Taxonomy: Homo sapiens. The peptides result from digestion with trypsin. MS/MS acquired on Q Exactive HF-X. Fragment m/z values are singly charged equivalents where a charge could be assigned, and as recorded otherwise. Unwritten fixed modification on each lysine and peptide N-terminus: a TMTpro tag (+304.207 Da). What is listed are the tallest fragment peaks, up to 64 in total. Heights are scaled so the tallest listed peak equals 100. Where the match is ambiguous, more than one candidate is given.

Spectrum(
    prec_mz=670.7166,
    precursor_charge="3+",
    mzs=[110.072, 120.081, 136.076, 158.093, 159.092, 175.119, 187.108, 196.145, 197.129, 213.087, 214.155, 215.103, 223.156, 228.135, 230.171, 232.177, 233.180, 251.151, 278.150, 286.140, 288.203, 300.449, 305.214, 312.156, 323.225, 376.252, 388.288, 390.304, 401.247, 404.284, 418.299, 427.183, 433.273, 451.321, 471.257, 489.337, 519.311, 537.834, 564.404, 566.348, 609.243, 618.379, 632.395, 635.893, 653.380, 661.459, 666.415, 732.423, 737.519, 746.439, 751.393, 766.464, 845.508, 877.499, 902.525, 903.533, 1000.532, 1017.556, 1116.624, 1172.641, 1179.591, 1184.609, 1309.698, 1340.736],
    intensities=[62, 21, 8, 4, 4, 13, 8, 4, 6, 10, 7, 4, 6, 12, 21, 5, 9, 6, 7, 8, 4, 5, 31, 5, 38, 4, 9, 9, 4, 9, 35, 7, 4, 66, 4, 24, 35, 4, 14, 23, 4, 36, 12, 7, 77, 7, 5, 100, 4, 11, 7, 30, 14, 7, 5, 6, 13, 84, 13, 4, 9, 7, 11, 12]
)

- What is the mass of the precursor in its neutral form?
  It is 2009.128 Da, since (m/z − 1.00728) × 3 gives that value.

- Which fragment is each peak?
  y1 (451.321), y2 (566.348), y3 (653.380), y4 (766.464), b1 (418.299), b2 (489.337), b3 (618.379), b4 (732.423), b5 (845.508), b6 (902.525), b7 (1017.556), b8 (1116.624), y5-NH3 (877.499), b7-NH3 (1000.532), b10-NH3 (1340.736), a1 (390.304), int(DV-CO) (187.108), int(DV) (215.103), int(NL) (228.135), int(LGD) (286.140), tag ion (305.214)

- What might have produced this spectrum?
    IAENLGDVQISDK (0.99)

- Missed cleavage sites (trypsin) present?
  Missed sites: 0.